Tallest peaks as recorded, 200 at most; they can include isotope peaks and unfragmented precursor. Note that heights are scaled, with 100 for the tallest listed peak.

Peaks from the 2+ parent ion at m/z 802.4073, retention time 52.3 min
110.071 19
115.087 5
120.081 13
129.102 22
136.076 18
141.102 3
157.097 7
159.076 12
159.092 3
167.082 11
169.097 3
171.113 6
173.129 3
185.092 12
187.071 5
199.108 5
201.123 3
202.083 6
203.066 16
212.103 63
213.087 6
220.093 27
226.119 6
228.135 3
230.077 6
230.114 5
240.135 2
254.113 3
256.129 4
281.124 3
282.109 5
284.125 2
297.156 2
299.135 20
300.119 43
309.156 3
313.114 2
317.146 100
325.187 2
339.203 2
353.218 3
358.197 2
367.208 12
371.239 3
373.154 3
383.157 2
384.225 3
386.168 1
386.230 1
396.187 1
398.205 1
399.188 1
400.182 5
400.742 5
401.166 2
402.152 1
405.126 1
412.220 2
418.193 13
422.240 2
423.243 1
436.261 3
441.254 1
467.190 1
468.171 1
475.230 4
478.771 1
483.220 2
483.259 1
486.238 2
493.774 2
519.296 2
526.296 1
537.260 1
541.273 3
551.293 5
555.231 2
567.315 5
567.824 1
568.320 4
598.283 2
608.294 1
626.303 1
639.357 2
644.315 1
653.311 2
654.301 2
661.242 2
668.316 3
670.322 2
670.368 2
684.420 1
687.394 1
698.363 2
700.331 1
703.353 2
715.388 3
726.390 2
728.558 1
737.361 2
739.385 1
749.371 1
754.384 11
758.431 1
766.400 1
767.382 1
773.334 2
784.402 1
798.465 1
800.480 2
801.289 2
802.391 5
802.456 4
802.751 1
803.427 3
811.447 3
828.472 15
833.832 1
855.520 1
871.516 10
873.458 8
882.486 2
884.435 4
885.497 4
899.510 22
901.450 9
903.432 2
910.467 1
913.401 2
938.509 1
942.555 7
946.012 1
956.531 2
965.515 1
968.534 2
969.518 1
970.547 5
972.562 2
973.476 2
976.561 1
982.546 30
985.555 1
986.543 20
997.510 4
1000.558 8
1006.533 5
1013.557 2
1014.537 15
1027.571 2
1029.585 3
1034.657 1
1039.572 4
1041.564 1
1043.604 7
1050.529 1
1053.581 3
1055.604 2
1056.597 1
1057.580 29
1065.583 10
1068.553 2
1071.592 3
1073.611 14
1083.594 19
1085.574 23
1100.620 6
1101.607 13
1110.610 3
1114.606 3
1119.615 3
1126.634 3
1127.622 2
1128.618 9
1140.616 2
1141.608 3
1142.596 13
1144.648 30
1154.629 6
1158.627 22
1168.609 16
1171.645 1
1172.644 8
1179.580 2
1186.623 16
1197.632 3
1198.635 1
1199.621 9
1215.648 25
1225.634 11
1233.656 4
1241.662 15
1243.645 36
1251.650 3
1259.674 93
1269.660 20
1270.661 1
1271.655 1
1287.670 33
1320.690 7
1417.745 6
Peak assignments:
120.081  Imm-F
159.076  a2+
187.071  b2+
202.083  y2-H2O+
203.066  y2-NH3+
220.093  y2+
256.129  a3+
284.125  b3+
299.135  y3-H2O+
300.119  y3-NH3+
317.146  y3+
400.182  y4-H2O+
401.166  y4-NH3+
412.220  internal PSNL
418.193  y4+
467.190  b5-H2O+
468.171  b5-NH3+
568.320  internal PSNLR
598.283  b6+
715.388  internal PSNLRF
726.390  a7+
737.361  b7-NH3+
754.384  b7+
873.458  a8+
901.450  b8+
986.543  a9+
997.510  b9-NH3+
1006.533  y9+
1014.537  b9+
1057.580  a10+
1068.553  b10-NH3+
1085.574  b10+
1101.607  y10-H2O+
1119.615  y10+
1158.627  a11+
1168.609  b11-H2O+
1186.623  b11+
1215.648  y11-H2O+
1233.656  y11+
1259.674  a12+
1269.660  b12-H2O+
1270.661  b12-H2O+ iso1
1271.655  b12-H2O+ iso2
1287.670  b12+
1320.690  y12+
1417.745  y13+
Rank 1: DAPSNLRFLATTPNS, 99%
Modifications: none
Bond coverage: 12 of 14
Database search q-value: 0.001
Protein: Fibronectin (FN1, P02751)
Protein positions: 1995-2009
Measured neutral mass: 1602.800 Da

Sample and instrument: Species: Homo sapiens. Sample details: material: lung tumor tissue; clinical group: non-small cell lung carcinoma; extract: MHC class I immunoprecipitation (W6/32), eluted peptides. Digestion enzyme: none used. The experiment used orbitrap as its mass spectrometer.